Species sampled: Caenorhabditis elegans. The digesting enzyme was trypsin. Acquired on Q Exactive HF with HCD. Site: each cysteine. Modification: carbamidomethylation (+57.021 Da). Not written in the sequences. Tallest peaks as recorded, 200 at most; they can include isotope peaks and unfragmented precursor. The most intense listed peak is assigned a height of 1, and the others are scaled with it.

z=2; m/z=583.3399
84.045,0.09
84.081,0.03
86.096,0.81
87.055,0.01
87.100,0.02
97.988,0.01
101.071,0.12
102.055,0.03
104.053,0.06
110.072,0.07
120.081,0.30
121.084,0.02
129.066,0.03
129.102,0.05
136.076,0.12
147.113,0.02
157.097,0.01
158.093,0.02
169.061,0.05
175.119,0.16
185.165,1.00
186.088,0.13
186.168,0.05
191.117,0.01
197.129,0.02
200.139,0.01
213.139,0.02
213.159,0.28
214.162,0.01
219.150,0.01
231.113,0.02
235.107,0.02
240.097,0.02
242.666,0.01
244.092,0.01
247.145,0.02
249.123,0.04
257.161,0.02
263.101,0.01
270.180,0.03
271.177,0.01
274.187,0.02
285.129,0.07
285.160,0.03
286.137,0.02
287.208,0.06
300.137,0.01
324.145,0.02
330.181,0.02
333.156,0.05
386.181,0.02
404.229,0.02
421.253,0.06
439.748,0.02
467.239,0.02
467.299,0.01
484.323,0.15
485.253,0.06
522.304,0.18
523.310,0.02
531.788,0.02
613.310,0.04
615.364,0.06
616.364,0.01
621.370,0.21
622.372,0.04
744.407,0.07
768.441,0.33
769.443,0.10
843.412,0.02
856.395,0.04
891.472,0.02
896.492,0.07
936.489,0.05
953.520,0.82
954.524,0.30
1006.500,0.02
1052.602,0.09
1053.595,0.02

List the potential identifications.
- LVGQFVTFVR	99%

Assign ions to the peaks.
175.119 = y(1), 274.187 = y(2), 421.253 = y(3), 522.304 = y(4), 621.370 = y(5), 768.441 = y(6), 896.492 = y(7), 953.520 = y(8), 213.159 = b(2), 270.180 = b(3), 158.093 = y(1)-NH3, 257.161 = y(2)-NH3, 404.229 = y(3)-NH3, 439.748 = y(7)-H2O²⁺, 936.489 = y(8)-NH3, 185.165 = a(2), 129.102 = internal VG-CO, 157.097 = internal VG, 186.088 = internal GQ, 219.150 = internal FV-CO, 231.113 = internal TF-H2O, 247.145 = internal FV, 249.123 = internal TF, 333.156 = internal GQF, 84.045 = imm. Q-NH3, 86.096 = imm. L/I, 101.071 = imm. Q, 120.081 = imm. F, 87.100 = imm. L/I+i, 121.084 = imm. F+i, 186.168 = a(2)+i, 214.162 = b(2)+i, 523.310 = y(4)+i, 622.372 = y(5)+i, 769.443 = y(6)+i, 954.524 = y(8)+i
Likely interfering peptide: HFTVQQDFEMPVIR, charge 3, m/z 582.96; its peaks: 386.181 = b(3), 484.323 = y(4), 485.253 = b(4), 613.310 = b(5), 615.364 = y(5), 744.407 = y(6), 856.395 = b(7), 891.472 = y(7), 1006.500 = y(8)